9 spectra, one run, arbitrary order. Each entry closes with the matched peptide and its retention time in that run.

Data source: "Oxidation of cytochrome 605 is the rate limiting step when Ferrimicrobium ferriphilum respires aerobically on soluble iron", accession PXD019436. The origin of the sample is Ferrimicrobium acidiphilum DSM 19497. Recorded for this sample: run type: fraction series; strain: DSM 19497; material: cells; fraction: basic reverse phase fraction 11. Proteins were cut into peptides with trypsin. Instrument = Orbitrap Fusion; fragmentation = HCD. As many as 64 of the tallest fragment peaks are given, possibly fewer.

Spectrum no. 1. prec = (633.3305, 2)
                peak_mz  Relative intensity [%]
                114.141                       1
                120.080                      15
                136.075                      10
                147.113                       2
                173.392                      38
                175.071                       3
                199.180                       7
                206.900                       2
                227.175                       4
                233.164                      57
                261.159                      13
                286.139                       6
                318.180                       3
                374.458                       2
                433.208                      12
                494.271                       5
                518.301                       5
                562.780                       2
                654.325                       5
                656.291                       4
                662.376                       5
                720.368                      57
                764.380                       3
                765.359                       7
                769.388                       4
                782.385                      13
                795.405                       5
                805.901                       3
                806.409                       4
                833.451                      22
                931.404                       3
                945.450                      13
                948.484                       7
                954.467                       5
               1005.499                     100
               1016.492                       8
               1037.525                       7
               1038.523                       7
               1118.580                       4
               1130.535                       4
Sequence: FIGDLPEGVYR (0.99)
Explained peaks: {"120.080": "Imm-F", "136.075": "Imm-Y", "233.164": "a2", "261.159": "b2", "286.139": "internal-IGD", "318.180": "b3", "433.208": "b4", "494.271": "y4", "720.368": "y6", "833.451": "y7", "948.484": "y8", "1005.499": "y9", "1118.580": "y10"}
RT (min): 32.6

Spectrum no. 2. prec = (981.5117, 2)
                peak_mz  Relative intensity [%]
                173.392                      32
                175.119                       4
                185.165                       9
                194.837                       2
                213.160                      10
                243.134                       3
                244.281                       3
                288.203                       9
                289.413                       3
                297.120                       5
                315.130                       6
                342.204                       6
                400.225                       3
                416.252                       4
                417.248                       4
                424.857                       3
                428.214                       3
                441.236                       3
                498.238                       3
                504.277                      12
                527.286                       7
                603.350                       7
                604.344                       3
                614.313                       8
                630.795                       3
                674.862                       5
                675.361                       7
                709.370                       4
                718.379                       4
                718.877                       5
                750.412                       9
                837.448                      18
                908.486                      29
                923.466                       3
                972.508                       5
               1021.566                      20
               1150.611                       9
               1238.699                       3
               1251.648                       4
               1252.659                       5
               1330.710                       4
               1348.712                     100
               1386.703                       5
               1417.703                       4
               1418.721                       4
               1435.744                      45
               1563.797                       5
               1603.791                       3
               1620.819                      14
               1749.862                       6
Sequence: VLEGQSPTELASFVSEIR (0.99)
Explained peaks: {"175.119": "y1", "185.165": "a2", "213.160": "b2", "243.134": "internal-LE", "288.203": "y2", "297.120": "internal-EGQ-H2O", "315.130": "internal-EGQ", "342.204": "b3", "400.225": "y3-NH3", "417.248": "y3", "428.214": "internal-LEGQ", "441.236": "internal-PTEL", "504.277": "y4", "527.286": "b5", "603.350": "y5", "614.313": "b6", "674.862": "y12++", "675.361": "y12++ M+1", "709.370": "y13-H2O++", "718.379": "y13++", "718.877": "y13++ M+1", "750.412": "y6", "837.448": "y7", "908.486": "y8", "923.466": "y17-NH3++", "972.508": "precursor-H2O++", "1021.566": "y9", "1150.611": "y10", "1251.648": "y11", "1252.659": "y11 M+1", "1330.710": "y12-H2O", "1348.712": "y12", "1418.721": "y13-NH3", "1435.744": "y13", "1563.797": "y14", "1603.791": "y15-NH3", "1620.819": "y15", "1749.862": "y16"}
RT (min): 40.7

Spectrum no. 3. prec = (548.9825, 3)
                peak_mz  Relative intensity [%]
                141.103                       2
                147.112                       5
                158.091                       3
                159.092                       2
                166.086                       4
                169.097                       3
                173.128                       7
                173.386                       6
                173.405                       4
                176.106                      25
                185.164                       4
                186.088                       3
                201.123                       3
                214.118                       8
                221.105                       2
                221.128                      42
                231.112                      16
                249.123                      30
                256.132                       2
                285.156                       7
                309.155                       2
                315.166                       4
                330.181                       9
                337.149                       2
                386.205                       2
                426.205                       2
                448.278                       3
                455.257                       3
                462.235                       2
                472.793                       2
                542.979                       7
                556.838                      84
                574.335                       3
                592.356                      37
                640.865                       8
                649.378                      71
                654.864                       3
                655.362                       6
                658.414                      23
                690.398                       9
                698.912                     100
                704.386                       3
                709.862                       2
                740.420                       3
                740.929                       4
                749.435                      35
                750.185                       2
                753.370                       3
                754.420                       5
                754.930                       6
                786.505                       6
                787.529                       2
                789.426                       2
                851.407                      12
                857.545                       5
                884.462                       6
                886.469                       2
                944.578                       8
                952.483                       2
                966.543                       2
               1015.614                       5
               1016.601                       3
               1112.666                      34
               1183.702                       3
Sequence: FTVNAPASAKPITSLK (0.99)
Explained peaks: {"141.103": "internal-AP-CO", "147.112": "y1", "158.091": "internal-NA-CO", "169.097": "internal-AP", "173.128": "internal-TV-CO", "186.088": "internal-NA", "201.123": "internal-TV", "214.118": "internal-VN", "221.128": "a2", "231.112": "b2-H2O", "249.123": "b2", "285.156": "internal-VNA", "315.166": "internal-TVN", "330.181": "b3-H2O", "386.205": "internal-TVNA", "448.278": "y4", "462.235": "b4", "472.793": "y9++", "542.979": "precursor-H2O+++", "556.838": "y11++", "592.356": "y12++", "649.378": "y13++", "658.414": "y6", "690.398": "y14-NH3++", "698.912": "y14++", "740.929": "y15-NH3++", "749.435": "y15++", "786.505": "y7", "857.545": "y8", "944.578": "y9", "1015.614": "y10", "1112.666": "y11", "1183.702": "y12"}
RT (min): 27.8

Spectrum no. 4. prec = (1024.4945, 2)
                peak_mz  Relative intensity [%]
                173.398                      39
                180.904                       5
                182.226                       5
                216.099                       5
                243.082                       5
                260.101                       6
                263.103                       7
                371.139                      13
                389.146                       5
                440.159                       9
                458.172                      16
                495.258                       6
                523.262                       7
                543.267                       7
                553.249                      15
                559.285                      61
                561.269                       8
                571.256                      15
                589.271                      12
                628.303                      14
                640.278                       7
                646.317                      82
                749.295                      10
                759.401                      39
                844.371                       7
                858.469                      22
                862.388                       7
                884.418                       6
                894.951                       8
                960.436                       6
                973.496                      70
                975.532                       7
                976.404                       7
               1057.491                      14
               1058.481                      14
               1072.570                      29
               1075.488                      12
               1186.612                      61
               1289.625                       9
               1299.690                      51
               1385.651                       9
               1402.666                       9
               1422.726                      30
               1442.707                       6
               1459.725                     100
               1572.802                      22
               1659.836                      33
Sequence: EMQSLC[+57.0215]LNVDVLSPTGER (0.99)
Explained peaks: {"216.099": "internal-QS", "243.082": "b2-H2O", "371.139": "b3-H2O", "389.146": "b3", "458.172": "b4-H2O", "559.285": "y5", "561.269": "a5", "571.256": "b5-H2O", "589.271": "b5", "628.303": "y6-H2O", "646.317": "y6", "749.295": "b6", "759.401": "y7", "844.371": "b7-H2O", "858.469": "y8", "862.388": "b7", "973.496": "y9", "1057.491": "b9-H2O", "1058.481": "b9-NH3", "1072.570": "y10", "1075.488": "b9", "1186.612": "y11", "1299.690": "y12", "1385.651": "b12-NH3", "1402.666": "b12", "1442.707": "y13-NH3", "1459.725": "y13", "1572.802": "y14", "1659.836": "y15"}
RT (min): 37.6

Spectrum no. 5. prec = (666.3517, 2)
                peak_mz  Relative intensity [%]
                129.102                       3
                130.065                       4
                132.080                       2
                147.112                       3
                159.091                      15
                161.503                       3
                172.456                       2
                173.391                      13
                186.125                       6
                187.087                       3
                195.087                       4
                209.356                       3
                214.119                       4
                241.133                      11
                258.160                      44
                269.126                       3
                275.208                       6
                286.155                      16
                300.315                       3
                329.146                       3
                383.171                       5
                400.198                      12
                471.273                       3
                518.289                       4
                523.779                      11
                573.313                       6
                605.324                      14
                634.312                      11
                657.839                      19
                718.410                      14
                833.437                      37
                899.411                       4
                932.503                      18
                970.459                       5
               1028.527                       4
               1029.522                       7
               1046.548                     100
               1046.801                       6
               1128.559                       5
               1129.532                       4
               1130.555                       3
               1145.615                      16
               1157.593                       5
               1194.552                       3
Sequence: WVNVDLSGGEKK (0.99)
Explained peaks: {"129.102": "y1-H2O", "147.112": "y1", "159.091": "Imm-W", "186.125": "internal-VN-CO", "214.119": "internal-VN", "258.160": "a2", "275.208": "y2", "286.155": "b2", "329.146": "internal-NVD", "383.171": "b3-NH3", "400.198": "b3", "518.289": "y5", "523.779": "y10++", "573.313": "y11++", "605.324": "y6", "657.839": "precursor-NH3++", "718.410": "y7", "833.437": "y8", "932.503": "y9", "1028.527": "y10-H2O", "1029.522": "y10-NH3", "1046.548": "y10", "1145.615": "y11"}
RT (min): 25.1

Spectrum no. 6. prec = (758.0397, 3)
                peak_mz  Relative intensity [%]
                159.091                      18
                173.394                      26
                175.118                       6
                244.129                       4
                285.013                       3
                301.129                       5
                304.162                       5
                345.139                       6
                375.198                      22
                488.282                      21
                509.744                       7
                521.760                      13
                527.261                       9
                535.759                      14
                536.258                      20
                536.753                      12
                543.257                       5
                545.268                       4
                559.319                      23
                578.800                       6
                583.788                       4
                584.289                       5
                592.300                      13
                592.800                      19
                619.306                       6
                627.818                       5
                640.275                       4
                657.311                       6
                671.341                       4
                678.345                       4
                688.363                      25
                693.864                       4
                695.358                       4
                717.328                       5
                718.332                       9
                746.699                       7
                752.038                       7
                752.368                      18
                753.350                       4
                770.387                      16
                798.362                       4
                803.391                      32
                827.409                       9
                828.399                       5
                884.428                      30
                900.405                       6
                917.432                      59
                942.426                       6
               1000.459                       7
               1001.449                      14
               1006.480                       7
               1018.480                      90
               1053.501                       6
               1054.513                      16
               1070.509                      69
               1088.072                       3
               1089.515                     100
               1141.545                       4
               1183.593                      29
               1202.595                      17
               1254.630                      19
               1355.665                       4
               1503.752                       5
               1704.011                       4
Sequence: KDPMANIGGWLATNDEALAER (0.99)
Explained peaks: {"159.091": "Imm-W", "175.118": "y1", "244.129": "b2", "301.129": "internal-GGW", "304.162": "y2", "375.198": "y3", "488.282": "y4", "509.744": "y9++", "527.261": "internal-PMANI", "535.759": "b10++", "536.258": "y10-H2O++", "536.753": "y10-NH3++", "543.257": "b5", "545.268": "y10++", "559.319": "y5", "583.788": "b11-NH3++", "584.289": "internal-PMANIG", "592.300": "b11++", "592.800": "y11-H2O++", "619.306": "b12-NH3++", "627.818": "b12++", "640.275": "b6-NH3", "671.341": "y6-NH3", "678.345": "b13++", "688.363": "y6", "752.038": "precursor-H2O+++", "752.368": "precursor-NH3+++", "770.387": "b7", "803.391": "y7", "827.409": "b8", "884.428": "b9", "900.405": "y8-NH3", "917.432": "y8", "1001.449": "y9-NH3", "1006.480": "y19-NH3++", "1018.480": "y9", "1070.509": "b10", "1089.515": "y10", "1183.593": "b11", "1202.595": "y11", "1254.630": "b12", "1355.665": "b13"}
RT (min): 37.3

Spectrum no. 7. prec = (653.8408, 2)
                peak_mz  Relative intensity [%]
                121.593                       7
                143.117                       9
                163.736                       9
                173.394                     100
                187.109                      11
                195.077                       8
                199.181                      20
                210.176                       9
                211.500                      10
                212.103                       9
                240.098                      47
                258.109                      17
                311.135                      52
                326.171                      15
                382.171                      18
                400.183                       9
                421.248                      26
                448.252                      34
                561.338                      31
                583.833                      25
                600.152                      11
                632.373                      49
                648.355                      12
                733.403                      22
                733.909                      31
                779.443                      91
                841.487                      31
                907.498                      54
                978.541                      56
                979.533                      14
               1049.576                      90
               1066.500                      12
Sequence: EQAAQFAITATR (0.99)
Explained peaks: {"240.098": "b2-H2O", "258.109": "b2", "311.135": "b3-H2O", "382.171": "b4-H2O", "400.183": "b4", "448.252": "y4", "561.338": "y5", "632.373": "y6", "779.443": "y7", "907.498": "y8", "978.541": "y9", "1049.576": "y10"}
RT (min): 26.9

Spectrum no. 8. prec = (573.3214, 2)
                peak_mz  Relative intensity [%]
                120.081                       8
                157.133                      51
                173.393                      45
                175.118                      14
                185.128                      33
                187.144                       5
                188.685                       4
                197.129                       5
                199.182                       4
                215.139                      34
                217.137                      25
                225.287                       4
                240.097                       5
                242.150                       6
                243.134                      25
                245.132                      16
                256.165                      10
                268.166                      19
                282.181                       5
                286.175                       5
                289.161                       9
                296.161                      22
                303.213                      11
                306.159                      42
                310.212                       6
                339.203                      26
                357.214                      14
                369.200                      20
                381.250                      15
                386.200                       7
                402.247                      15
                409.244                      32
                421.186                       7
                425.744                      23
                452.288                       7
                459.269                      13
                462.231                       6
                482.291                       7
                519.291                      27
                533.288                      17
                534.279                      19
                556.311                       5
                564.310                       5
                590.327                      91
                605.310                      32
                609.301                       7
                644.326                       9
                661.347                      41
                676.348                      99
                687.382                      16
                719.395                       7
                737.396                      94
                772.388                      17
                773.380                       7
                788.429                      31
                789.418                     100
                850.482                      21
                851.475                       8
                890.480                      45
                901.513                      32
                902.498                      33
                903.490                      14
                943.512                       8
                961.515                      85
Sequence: AIATIAAIDMR (0.99)
Explained peaks: {"157.133": "a2", "175.118": "y1", "185.128": "b2", "187.144": "internal-TI-CO", "197.129": "internal-TI-H2O", "215.139": "internal-TI", "256.165": "b3", "268.166": "internal-IAT-H2O", "286.175": "internal-IAT", "306.159": "y2", "339.203": "b4-H2O", "357.214": "b4", "421.186": "y3", "452.288": "b5-H2O", "534.279": "y4", "564.310": "precursor-H2O++", "605.310": "y5", "676.348": "y6", "789.418": "y7", "890.480": "y8", "943.512": "y9-H2O", "961.515": "y9"}
RT (min): 31.8

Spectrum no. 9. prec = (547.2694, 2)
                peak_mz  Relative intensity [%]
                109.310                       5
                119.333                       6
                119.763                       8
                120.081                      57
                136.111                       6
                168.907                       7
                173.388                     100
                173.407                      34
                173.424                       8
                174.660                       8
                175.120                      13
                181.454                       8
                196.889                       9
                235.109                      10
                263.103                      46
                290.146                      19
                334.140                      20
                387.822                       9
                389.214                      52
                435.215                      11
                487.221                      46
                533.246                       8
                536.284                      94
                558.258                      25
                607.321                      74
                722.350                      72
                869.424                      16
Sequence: [-17.0265]-QIFDAFVDR (0.99)
Explained peaks: {"120.081": "Imm-F", "175.120": "y1", "235.109": "internal-FD-CO", "263.103": "internal-FD", "290.146": "y2", "334.140": "internal-FDA", "389.214": "y3", "435.215": "y7++", "487.221": "b4", "536.284": "y4", "558.258": "b5", "607.321": "y5", "722.350": "y6", "869.424": "y7"}
RT (min): 44.9